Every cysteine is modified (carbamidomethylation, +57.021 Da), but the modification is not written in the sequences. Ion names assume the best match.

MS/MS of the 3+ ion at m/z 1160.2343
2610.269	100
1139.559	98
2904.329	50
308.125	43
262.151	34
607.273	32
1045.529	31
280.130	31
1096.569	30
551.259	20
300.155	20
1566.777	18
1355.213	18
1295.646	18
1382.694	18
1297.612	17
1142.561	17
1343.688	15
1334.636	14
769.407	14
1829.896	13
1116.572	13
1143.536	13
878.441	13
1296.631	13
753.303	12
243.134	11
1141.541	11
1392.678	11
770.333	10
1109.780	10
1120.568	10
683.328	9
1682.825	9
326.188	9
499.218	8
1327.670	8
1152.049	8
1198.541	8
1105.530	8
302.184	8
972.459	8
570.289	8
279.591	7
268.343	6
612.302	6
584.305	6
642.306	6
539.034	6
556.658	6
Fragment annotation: no assignments
Interpretation: no confident match
Neutral mass: 3477.681 Da

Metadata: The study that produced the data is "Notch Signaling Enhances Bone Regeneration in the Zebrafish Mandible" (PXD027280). The sample was taken from Danio rerio. Sample details: material: regenerating mandible tissue. Protein cleavage by trypsin. Mass spectrometer used: Q Exactive HF. The software merged each recognised isotope cluster into one peak at charge 1.